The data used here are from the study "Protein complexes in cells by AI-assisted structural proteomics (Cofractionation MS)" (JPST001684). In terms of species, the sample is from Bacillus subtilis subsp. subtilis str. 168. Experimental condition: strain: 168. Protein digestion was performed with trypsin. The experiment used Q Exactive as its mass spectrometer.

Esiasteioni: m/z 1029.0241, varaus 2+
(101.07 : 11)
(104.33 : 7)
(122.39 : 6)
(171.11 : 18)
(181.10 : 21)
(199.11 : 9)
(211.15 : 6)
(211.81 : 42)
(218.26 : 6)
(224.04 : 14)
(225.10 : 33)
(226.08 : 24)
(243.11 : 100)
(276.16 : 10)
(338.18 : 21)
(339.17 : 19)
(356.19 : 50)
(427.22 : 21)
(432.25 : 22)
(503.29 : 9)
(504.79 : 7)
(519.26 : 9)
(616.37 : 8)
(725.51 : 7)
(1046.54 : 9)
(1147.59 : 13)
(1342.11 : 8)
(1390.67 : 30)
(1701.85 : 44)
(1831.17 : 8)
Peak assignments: 276.16 y(2) +EK, 432.25 y(4) +GV, 503.29 y(5) +A, 616.37 y(6) +L, 1046.54 y(10), 1147.59 y(11) +T, 1390.67 y(13) +DQ, 1701.85 y(16) +PTI, 243.11 b(2) +QN, 356.19 b(3) +L, 225.10 b(2)-H2O, 226.08 b(2)-NH3, 338.18 b(3)-H2O, 339.17 b(3)-NH3, 101.07 a(1), 171.11 PT-CO internal, 181.10 PT-H2O internal, 199.11 PT internal, 427.22 PTID internal
Suggested sequence: QNLPTIDQTSE[Methyl]EALAGVEK
Estimated confidence: 45%
Next best: QNLPTIDQTSEE[Methyl]ALAGVEK (45%)
Species: Bacillus subtilis
Precursor neutral mass: 2056.034 Da